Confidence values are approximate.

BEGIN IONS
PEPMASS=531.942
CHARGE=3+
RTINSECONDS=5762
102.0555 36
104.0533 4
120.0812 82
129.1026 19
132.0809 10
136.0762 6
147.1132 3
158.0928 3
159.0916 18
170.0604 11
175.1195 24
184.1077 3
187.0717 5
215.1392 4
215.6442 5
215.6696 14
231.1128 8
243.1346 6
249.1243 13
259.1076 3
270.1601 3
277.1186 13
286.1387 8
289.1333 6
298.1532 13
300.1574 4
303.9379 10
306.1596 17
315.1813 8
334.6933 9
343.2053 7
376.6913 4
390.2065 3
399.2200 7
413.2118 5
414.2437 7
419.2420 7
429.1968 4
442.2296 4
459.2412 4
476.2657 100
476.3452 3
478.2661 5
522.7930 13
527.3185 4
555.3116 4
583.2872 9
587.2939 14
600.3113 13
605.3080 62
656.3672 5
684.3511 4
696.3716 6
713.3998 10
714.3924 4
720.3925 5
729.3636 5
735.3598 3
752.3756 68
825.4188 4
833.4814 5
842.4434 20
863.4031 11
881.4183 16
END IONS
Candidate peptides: {"WKVGEIEFEGLMR": 0.99}
Modifications: none
Formula: C73H112N18O20S
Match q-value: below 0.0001
Protein: Gamma-adducin (Add3, Q9QYB5)
Residues: 364-376
Taxon: Mus musculus
Ion assignments:
- 102.06: immonium E
- 104.05: immonium M
- 120.08: immonium F
- 158.09: b2++
- 159.09: immonium W
- 175.12: y1+
- 187.07: int. GE
- 215.14: int. EI-CO
- 243.13: int. EI
- 249.12: int. EF-CO
- 259.11: int. EF-H2O
- 277.12: int. EF
- 286.14: int. VGE
- 289.13: y2-NH3+
- 298.15: b2-NH3+
- 300.16: int. GEI
- 306.16: y2+
- 315.18: b2+
- 376.69: y6++
- 413.21: b7-NH3++
- 414.24: b3+
- 419.24: y3+
- 429.20: int. GEIE
- 459.24: y4-NH3+
- 476.27: y4+
- 583.29: b5-NH3+
- 587.29: y5-H2O+
- 600.31: b5+
- 605.31: y5+
- 696.37: b6-NH3+
- 713.40: b6+
- 735.36: y6-NH3+
- 752.38: y6+
- 825.42: b7-NH3+
- 842.44: b7+
- 863.40: y7-H2O+
- 881.42: y7+

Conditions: The material is from Mus musculus. The sample: genotype: wild type; health: healthy. Digestion enzyme: trypsin. The mass spectrometer used was Q Exactive HF-X, with HCD as the fragmentation method.